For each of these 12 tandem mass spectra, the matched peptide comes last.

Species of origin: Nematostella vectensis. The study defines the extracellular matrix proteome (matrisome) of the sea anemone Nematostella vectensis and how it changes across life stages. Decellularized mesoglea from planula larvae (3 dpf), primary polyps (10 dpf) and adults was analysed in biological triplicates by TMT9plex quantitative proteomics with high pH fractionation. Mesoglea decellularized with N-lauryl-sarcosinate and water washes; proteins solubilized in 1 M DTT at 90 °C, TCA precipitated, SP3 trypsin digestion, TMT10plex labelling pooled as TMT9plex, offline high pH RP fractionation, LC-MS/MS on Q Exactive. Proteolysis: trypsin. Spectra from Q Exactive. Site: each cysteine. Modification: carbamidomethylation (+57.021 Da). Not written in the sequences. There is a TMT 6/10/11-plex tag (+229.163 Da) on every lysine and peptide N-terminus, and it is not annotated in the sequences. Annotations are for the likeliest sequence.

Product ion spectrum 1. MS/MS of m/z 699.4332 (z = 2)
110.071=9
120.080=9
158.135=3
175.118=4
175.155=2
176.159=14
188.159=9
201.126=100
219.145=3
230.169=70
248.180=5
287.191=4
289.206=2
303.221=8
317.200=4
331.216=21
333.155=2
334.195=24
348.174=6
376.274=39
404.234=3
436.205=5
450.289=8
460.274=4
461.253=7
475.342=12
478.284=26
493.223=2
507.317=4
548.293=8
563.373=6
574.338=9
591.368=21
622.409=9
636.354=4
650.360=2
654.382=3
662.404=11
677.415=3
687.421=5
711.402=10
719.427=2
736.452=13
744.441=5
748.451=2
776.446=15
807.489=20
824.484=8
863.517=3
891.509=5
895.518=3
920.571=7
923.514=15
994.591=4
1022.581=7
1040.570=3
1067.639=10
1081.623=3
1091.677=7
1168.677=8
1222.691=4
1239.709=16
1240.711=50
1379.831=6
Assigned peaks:
230.169 whole tag
376.274 y1
478.284 b2
331.216 b1
591.368 b3
807.489 y5
776.446 b5
923.514 b6
736.452 y4
475.342 y2
662.404 b4
1067.639 y7
622.409 y3
120.080 F immonium
303.221 a1
450.289 a2
920.571 y6
1022.581 b7
563.373 a3
994.591 a7
460.274 b2-H2O
895.518 a6
333.155 int. ANF
719.427 y4-NH3
748.451 a5
Candidate peptides: {"TFIANFVK": "very high, 99%"}
Modified residues: only the fixed ones | Formula: C62[13C]8H110N12[15N]2O15 | Monoisotopic mass: 1396.8484 Da | Precursor mass error: +2.5 ppm | Matched intensity: 48% | Observed mass: 1396.852 Da | Residues the ladder does not order: none

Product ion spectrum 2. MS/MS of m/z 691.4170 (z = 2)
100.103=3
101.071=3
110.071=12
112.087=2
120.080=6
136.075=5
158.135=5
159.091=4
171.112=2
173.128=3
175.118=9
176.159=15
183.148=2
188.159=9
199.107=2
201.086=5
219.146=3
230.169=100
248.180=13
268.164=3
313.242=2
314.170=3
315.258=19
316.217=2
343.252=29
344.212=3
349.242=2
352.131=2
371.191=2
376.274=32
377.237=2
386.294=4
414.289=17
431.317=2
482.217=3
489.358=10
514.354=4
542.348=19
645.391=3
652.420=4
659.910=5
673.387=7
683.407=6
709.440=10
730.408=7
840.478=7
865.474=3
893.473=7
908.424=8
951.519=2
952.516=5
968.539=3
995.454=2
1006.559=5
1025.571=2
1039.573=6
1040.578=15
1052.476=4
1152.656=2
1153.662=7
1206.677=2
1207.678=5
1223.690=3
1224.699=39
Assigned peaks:
230.169 whole tag
376.274 y1
343.252 b1
542.348 b3
315.258 a1
414.289 b2
489.358 y2
709.440 y4
840.478 y5
730.408 b5
673.387 b4
893.473 b6
1039.573 y7
1006.559 b7
136.075 Y immonium
386.294 a2
652.420 y3
514.354 a3
968.539 y6
101.071 Q immonium
645.391 a4
865.474 a6
352.131 int. MGY
951.519 y6-NH3
Candidate peptides: {"LAQMGYLK": "very high, 99%"}
Modified residues: only the fixed ones | Formula: C58[13C]8H110N12[15N]2O15S | Monoisotopic mass: 1380.8205 Da | Precursor mass error: -0.8 ppm | Matched intensity: 58% | Observed mass: 1380.819 Da | Residues the ladder does not order: none

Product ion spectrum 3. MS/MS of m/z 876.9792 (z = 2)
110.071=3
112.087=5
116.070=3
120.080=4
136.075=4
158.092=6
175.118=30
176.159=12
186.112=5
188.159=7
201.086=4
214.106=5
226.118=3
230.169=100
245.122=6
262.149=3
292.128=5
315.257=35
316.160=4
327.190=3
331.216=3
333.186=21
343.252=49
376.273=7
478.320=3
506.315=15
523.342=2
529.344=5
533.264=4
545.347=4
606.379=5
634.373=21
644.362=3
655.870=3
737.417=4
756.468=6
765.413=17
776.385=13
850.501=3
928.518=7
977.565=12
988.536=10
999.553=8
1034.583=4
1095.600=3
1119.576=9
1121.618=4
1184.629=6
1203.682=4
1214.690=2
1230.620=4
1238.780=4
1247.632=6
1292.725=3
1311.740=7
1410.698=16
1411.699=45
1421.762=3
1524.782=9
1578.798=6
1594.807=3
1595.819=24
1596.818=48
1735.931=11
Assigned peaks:
230.169 whole tag
343.252 b1
315.257 a1
175.118 y1
634.373 b3
333.186 y3
765.413 b4
1410.698 y13
506.315 b2
776.385 y8
977.565 b6
988.536 y10
1119.576 y11
158.092 y1-NH3
1247.632 y12
245.122 y2-NH3
606.379 a3
112.087 R-NH3 immonium
292.128 int. YQ
1034.583 b7
737.417 a4
1121.618 b8
316.160 y3-NH3
533.264 y5
201.086 int. AE
136.075 Y immonium
262.149 y2
478.320 a2
Candidate peptides: {"IYQMLVGSVAEASR": "very high, 99%"}
Modified residues: only the fixed ones | Formula: C74[13C]4H130N19[15N]O23S | Monoisotopic mass: 1751.9443 Da | Precursor mass error: -0.3 ppm | Matched intensity: 60% | Observed mass: 1751.944 Da | Residues the ladder does not order: L5-V6, A10-E11

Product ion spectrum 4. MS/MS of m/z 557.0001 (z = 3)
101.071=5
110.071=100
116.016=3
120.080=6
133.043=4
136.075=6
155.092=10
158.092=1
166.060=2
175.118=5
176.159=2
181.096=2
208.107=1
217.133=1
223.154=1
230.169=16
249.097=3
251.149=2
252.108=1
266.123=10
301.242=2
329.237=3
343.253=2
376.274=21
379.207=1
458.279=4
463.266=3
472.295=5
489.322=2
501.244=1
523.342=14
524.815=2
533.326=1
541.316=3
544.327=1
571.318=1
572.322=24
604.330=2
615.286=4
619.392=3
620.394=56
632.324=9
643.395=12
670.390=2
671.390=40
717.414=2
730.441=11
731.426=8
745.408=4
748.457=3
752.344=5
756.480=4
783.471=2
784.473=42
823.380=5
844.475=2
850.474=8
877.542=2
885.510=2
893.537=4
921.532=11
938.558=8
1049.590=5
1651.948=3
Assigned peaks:
110.071 H immonium
620.394 y3
784.473 b5
671.390 b4
572.322 b3
376.274 y1
230.169 whole tag
523.342 y2
643.395 a4
730.441 y4-H2O
921.532 b6
266.123 int. HQ
731.426 y4-NH3
120.080 F immonium
101.071 Q immonium
1049.590 b7
893.537 a6
458.279 b2
756.480 a5
329.237 b1
748.457 y4
251.149 int. LH
885.510 y5
301.242 a1
379.207 int. LHQ
223.154 int. LH-CO
544.327 a3
Candidate peptides: {"VENVLHQPFK": "very high, 99%"}
Modified residues: only the fixed ones | Formula: C72[13C]8H127N17[15N]2O19 | Monoisotopic mass: 1667.9765 Da | Precursor mass error: +1.2 ppm | Matched intensity: 77% | Observed mass: 1667.978 Da | Residues the ladder does not order: none

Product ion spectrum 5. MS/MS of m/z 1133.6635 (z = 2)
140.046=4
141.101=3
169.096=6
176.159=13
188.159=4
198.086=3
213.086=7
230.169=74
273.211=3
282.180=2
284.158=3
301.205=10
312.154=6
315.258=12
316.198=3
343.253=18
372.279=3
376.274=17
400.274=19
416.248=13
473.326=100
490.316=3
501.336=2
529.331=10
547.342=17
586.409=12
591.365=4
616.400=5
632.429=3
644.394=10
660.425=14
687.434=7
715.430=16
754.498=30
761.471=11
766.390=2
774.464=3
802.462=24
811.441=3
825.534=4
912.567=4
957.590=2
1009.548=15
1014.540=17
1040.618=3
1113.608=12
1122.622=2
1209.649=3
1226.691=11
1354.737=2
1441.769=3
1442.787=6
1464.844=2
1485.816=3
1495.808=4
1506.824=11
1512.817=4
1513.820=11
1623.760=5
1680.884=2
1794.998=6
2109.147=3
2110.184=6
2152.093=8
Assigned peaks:
473.326 y2
230.169 whole tag
754.498 y5
802.462 b6
400.274 b2
343.253 b1
376.274 y1
1014.540 b8
715.430 b5
315.258 a1
1113.608 b9
586.409 y3
1226.691 b10
644.394 b4
687.434 a5
213.086 int. PD
312.154 int. PDV
169.096 int. AP
616.400 a4
825.534 y6
1512.817 b13
912.567 y7
372.279 a2
774.464 a6
1040.618 y8
141.101 int. AP-CO
1441.769 b12
282.180 int. PAL
1464.844 y12
1354.737 b11
Candidate peptides: {"IGPFASPDVIQSAPALPK": "very high, 98%"}
Modified residues: only the fixed ones | Formula: C100[13C]8H174N22[15N]2O28 | Monoisotopic mass: 2265.3138 Da | Precursor mass error: -0.6 ppm | Matched intensity: 67% | Observed mass: 2265.312 Da | Residues the ladder does not order: P3-F4, P7-D8, P14-A15

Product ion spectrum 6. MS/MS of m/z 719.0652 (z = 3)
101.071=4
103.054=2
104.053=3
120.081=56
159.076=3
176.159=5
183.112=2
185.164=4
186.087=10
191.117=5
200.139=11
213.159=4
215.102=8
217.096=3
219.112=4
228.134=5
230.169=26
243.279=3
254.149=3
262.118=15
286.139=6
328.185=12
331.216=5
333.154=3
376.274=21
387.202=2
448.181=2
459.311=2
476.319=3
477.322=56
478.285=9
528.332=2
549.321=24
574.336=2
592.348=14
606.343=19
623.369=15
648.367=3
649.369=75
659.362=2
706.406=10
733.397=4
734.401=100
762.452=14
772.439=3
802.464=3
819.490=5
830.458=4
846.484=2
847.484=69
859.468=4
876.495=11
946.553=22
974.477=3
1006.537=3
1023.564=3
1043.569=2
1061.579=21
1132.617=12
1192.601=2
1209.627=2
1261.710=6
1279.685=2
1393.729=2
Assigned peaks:
734.401 b5
649.369 y4
847.484 b6
120.081 F immonium
477.322 y2
230.169 whole tag
549.321 b3
946.553 b7
376.274 y1
1061.579 b8
606.343 b4
262.118 int. FN
592.348 y3
762.452 y5
1132.617 b9
328.185 int. LVD
200.139 int. NI-CO
876.495 y6
706.406 a5
186.087 int. GQ
478.285 b2
215.102 int. VD
286.139 int. VDA
191.117 int. FA-CO
331.216 b1
819.490 a6
228.134 int. NI
859.468 y6-NH3
213.159 int. LV
830.458 b6-NH3
185.164 int. LV-CO
101.071 Q immonium
219.112 int. FA
1023.564 y7
333.154 int. AFN
1006.537 y7-NH3
1209.627 y9
1192.601 y9-NH3
1393.729 b11
448.181 int. DAFN
459.311 y2-H2O
1043.569 b8-H2O
1279.685 b10
574.336 y3-H2O
Candidate peptides: {"TFAGQLVDAFNIGDTK": "very high, 99%"}
Modified residues: only the fixed ones | Formula: C92[13C]8H157N21[15N]2O29 | Monoisotopic mass: 2154.1727 Da | Precursor mass error: +0.5 ppm | Matched intensity: 91% | Observed mass: 2154.174 Da | Residues the ladder does not order: none

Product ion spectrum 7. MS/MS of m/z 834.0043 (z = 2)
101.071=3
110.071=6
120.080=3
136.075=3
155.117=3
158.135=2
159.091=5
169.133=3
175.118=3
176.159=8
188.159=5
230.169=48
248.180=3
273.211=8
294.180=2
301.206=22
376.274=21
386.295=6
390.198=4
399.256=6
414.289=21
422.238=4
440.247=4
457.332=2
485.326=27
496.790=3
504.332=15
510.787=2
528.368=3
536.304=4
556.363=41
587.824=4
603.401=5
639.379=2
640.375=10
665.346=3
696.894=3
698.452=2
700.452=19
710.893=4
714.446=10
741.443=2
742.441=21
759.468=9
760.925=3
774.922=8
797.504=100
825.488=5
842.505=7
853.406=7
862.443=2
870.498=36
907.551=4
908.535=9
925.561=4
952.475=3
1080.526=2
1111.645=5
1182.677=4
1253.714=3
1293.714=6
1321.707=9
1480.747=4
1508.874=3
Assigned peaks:
797.504 y5
230.169 whole tag
556.363 b4
870.498 b6
485.326 b3
301.206 b1
414.289 b2
376.274 y1
742.441 b5
700.452 y4
504.332 y2
714.446 a5
908.535 y6-NH3
273.211 a1
842.505 a6
399.256 y5^2
386.295 a2
1111.645 y7
825.488 prec-NH3^2
603.401 y3
159.091 W immonium
422.238 int. QPPV
925.561 y6
1182.677 y8
528.368 a4
1253.714 y9
101.071 Q immonium
457.332 a3
294.180 int. PPV
Candidate peptides: {"ALAAWQPPVQK": "very high, 99%"}
Modified residues: only the fixed ones | Formula: C73[13C]8H129N17[15N]2O18 | Monoisotopic mass: 1665.9972 Da | Precursor mass error: -1.9 ppm | Matched intensity: 76% | Observed mass: 1665.994 Da | Residues the ladder does not order: none

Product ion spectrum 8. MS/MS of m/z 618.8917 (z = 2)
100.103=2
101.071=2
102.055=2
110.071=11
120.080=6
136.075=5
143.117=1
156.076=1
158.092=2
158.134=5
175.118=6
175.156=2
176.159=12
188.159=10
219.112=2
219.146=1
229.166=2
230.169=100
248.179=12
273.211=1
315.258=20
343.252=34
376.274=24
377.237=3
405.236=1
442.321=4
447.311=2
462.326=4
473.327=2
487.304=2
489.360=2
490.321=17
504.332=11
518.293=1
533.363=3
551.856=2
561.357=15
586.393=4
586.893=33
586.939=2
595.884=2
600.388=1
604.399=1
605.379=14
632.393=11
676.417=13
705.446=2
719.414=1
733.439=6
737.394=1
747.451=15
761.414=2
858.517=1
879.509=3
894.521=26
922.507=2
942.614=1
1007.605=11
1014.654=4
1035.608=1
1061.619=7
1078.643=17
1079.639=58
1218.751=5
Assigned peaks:
230.169 whole tag
343.252 b1
894.521 y6
376.274 y1
315.258 a1
490.321 b2
561.357 b3
747.451 y5
605.379 y3
676.417 y4
632.393 b4
504.332 y2
120.080 F immonium
733.439 b5
462.326 a2
533.363 a3
487.304 y2-NH3
705.446 a5
101.071 Q immonium
604.399 a4
Candidate peptides: {"LFAATQK": "high, 90%"}
Modified residues: only the fixed ones | Formula: C52[13C]8H99N11[15N]2O14 | Monoisotopic mass: 1235.7644 Da | Precursor mass error: +3.6 ppm | Matched intensity: 56% | Observed mass: 1235.769 Da | Residues the ladder does not order: none

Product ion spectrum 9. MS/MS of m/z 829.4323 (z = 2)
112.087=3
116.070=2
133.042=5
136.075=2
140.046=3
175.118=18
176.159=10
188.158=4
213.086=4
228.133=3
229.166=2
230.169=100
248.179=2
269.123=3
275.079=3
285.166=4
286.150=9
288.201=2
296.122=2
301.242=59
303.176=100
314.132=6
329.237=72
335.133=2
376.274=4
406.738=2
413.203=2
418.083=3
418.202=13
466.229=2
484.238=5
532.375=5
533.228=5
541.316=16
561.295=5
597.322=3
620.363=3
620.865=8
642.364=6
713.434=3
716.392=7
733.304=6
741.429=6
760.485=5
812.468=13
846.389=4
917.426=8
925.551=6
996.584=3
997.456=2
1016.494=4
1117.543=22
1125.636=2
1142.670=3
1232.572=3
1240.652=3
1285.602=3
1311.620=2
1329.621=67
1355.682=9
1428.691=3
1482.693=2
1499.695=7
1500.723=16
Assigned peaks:
303.176 y2
230.169 whole tag
329.237 b1
1329.621 y12
301.242 a1
1117.543 y10
175.118 y1
541.316 b3
418.202 y3
812.468 b6
1355.682 b11
286.150 y2-NH3
917.426 y8
741.429 b5
925.551 b7
642.364 b4
314.132 int. PDT
733.304 y6
484.238 int. PDTVA
533.228 y4
213.086 int. PD
846.389 y7
1016.494 y9
285.166 y2-H2O
112.087 R-NH3 immonium
597.322 int. PDTVAI
713.434 a5
1232.572 y11
1240.652 b10
996.584 b8
1311.620 y12-H2O
413.203 int. PDTV
296.122 int. PDT-H2O
1125.636 b9
Candidate peptides: {"VPDTVAIAEDDQR": "very high, 99%"}
Modified residues: only the fixed ones | Formula: C67[13C]4H117N18[15N]O26 | Monoisotopic mass: 1656.8522 Da | Precursor mass error: -1.3 ppm | Matched intensity: 83% | Observed mass: 1656.850 Da | Residues the ladder does not order: none

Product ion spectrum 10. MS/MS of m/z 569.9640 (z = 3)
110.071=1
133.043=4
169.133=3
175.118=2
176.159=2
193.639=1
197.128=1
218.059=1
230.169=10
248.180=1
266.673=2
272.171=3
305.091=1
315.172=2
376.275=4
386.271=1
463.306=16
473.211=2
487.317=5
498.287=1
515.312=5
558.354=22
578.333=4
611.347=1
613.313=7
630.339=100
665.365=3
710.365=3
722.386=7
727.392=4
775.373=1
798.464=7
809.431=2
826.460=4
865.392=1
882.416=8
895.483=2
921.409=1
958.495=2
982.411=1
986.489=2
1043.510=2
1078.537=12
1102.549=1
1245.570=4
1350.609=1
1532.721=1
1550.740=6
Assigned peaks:
630.339 b3
463.306 y2
1078.537 y8
230.169 whole tag
882.416 y6
798.464 a5
722.386 y5
613.313 b3-NH3
487.317 a2
515.312 b2
376.275 y1
133.043 C(cam) immonium
1245.570 b9
578.333 y3
727.392 b4
826.460 b5
665.365 y4
169.133 int. PV-CO
710.365 b4-NH3
958.495 a6
809.431 b5-NH3
986.489 b6
1043.510 b7
193.639 b1^2
386.271 b1
218.059 int. CG
498.287 b2-NH3
197.128 int. PV
305.091 int. CGS
865.392 y6-NH3
Candidate peptides: {"REDPVCGSDSK": "very high, 99%"}
Modified residues: only the fixed ones | Formula: C64[13C]8H120N18[15N]2O25S | Monoisotopic mass: 1706.8663 Da | Precursor mass error: +2.2 ppm | Matched intensity: 81% | Observed mass: 1706.870 Da | Residues the ladder does not order: none

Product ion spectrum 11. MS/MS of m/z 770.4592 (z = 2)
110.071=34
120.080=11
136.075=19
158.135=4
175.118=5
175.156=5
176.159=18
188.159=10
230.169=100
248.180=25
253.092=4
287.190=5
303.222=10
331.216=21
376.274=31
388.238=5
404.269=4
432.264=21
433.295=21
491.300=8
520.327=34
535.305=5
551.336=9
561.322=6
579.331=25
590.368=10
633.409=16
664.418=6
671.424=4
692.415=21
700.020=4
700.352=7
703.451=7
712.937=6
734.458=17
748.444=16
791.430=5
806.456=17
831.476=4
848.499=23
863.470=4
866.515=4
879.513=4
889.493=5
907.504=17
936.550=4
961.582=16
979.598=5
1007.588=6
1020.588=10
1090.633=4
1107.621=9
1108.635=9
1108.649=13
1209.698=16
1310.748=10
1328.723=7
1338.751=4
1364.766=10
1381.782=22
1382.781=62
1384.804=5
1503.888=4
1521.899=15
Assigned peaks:
230.169 whole tag
520.327 y3
376.274 y1
579.331 b3
848.499 y6
433.295 y2
432.264 b2
692.415 b4
331.216 b1
907.504 b6
806.456 b5
734.458 y5
961.582 y7
1209.698 y9
633.409 y4
1108.649 y8
120.080 F immonium
1020.588 b7
303.222 a1
551.336 a3
1107.621 b8
664.418 a4
561.322 b3-H2O
889.493 b6-H2O
404.269 a2
1090.633 y8-H2O
831.476 y6-NH3
879.513 a6
Candidate peptides: {"TTFLNTLSGK": "very high, 99%"}
Modified residues: only the fixed ones | Formula: C64[13C]8H120N14[15N]2O20 | Monoisotopic mass: 1538.9074 Da | Precursor mass error: -2.3 ppm | Matched intensity: 57% | Observed mass: 1538.904 Da | Residues the ladder does not order: none

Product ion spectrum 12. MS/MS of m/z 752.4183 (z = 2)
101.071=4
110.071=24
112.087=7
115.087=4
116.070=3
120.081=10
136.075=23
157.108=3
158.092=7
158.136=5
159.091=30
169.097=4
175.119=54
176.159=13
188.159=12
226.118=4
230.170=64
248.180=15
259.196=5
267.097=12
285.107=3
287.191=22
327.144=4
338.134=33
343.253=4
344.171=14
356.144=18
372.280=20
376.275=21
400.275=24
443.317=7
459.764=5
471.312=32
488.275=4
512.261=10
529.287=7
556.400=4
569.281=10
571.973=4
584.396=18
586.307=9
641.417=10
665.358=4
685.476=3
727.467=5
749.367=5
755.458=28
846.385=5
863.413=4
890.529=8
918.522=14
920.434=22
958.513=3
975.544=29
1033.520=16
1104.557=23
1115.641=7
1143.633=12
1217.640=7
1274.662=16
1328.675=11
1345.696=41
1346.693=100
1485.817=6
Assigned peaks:
230.170 whole tag
175.119 y1
471.312 b3
159.091 W immonium
975.544 b8
755.458 b6
400.275 b2
136.075 Y immonium
1104.557 y10
287.191 b1
920.434 y8
372.280 a2
584.396 b4
1033.520 y9
918.522 b7
344.171 y2-NH3
1143.633 b10
641.417 b5
512.261 y4-NH3
569.281 y5-NH3
586.307 y5
890.529 a7
443.317 a3
112.087 R-NH3 immonium
158.092 y1-NH3
1217.640 y11
1115.641 a10
529.287 y4
749.367 y6
259.196 a1
846.385 y7-NH3
727.467 a6
226.118 int. GPA
169.097 int. PA
556.400 a4
863.413 y7
157.108 y1-H2O
958.513 b8-NH3
Candidate peptides: {"GLALGNYGPAWR": "very high, 99%"}
Modified residues: only the fixed ones | Formula: C67[13C]4H107N18[15N]O17 | Monoisotopic mass: 1502.8197 Da | Precursor mass error: +1.6 ppm | Matched intensity: 60% | Observed mass: 1502.822 Da | Residues the ladder does not order: P9-A10